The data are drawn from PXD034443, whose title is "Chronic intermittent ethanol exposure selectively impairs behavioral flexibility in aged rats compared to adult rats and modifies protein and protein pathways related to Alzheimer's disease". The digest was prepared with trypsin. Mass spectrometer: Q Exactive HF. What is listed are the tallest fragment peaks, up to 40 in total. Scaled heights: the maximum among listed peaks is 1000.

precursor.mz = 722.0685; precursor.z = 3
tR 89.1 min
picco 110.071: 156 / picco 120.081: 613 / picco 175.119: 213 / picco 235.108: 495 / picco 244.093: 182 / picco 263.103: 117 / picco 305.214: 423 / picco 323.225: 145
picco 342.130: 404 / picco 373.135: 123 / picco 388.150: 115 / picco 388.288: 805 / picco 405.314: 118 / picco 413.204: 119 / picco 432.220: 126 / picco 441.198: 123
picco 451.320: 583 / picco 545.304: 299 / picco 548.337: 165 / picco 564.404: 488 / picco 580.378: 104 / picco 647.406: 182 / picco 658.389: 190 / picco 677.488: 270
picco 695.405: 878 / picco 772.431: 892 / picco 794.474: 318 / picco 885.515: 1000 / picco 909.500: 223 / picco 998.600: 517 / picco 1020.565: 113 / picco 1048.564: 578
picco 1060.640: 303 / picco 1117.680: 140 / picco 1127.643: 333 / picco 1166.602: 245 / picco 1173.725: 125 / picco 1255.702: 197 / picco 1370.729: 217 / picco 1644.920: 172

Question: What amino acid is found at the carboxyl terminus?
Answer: Arginine, written R.

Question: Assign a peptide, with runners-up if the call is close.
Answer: DFK[TMTpro]VDQEIINIIQER - 0.99

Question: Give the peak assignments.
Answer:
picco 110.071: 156 ? / picco 120.081: 613 imm(F) / picco 175.119: 213 y1 / picco 235.108: 495 a2 / picco 244.093: 182 internal-DQ / picco 263.103: 117 b2 / picco 305.214: 423 whole tag / picco 323.225: 145 ?
picco 342.130: 404 ? / picco 373.135: 123 internal-DQE / picco 388.150: 115 ? / picco 388.288: 805 ? / picco 405.314: 118 ? / picco 413.204: 119 ? / picco 432.220: 126 y3 / picco 441.198: 123 ?
picco 451.320: 583 ? / picco 545.304: 299 y4 / picco 548.337: 165 ? / picco 564.404: 488 ? / picco 580.378: 104 internal-FK[TMTpro] / picco 647.406: 182 internal-K[TMTpro]VD / picco 658.389: 190 y5 / picco 677.488: 270 ?
picco 695.405: 878 b3 / picco 772.431: 892 y6 / picco 794.474: 318 b4 / picco 885.515: 1000 y7 / picco 909.500: 223 b5 / picco 998.600: 517 y8 / picco 1020.565: 113 ? / picco 1048.564: 578 ?
picco 1060.640: 303 ? / picco 1117.680: 140 ? / picco 1127.643: 333 y9 / picco 1166.602: 245 b7 / picco 1173.725: 125 ? / picco 1255.702: 197 y10 / picco 1370.729: 217 y11 / picco 1644.920: 172 ?

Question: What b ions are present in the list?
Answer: b2, b3, b4, b5 and b7.

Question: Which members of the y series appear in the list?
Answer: y1, y3, y4, y5, y6, y7, y8, y9, y10 and y11.